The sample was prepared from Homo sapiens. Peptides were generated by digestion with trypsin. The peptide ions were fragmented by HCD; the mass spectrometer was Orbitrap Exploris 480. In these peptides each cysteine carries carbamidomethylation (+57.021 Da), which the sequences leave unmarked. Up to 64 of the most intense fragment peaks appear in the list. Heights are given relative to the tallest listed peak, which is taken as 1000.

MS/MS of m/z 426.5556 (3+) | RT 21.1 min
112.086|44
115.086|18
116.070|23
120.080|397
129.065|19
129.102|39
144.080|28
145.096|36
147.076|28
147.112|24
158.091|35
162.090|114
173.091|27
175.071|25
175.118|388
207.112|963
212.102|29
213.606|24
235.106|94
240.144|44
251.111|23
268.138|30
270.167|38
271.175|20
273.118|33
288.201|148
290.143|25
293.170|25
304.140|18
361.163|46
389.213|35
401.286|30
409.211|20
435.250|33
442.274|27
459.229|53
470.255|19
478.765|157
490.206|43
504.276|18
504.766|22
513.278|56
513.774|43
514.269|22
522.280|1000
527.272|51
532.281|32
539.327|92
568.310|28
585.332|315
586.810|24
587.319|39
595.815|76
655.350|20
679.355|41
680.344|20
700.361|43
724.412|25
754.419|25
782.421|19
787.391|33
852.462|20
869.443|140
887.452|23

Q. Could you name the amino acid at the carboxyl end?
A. Arginine, R.

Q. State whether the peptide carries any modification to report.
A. The answer is no.

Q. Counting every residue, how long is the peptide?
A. 11 residues long.

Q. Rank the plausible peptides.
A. SFSSQRPVVDR
P(correct): 0.99

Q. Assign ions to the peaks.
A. y1 +R at 175.12; y2 +D at 290.14; y3 +V at 389.21; y5 +PV at 585.33; y5^2+ at 293.17; y7^2+ +QR at 435.25; y8^2+ +S at 478.77; y9^2+ +S at 522.28; y10^2+ +F at 595.82; b2 +SF at 235.11; y1-NH3 at 158.09; y2-NH3 at 273.12; y5-NH3 at 568.31; y6-NH3 at 724.41; y7-NH3 at 852.46; y8-NH3^2+ at 470.26; y9-H2O^2+ at 513.28; y10-H2O^2+ at 586.81; a2 at 207.11; internal SS-CO at 147.08; internal SS at 175.07; internal SSQR at 459.23; Imm-R-NH3 at 112.09; Imm-F at 120.08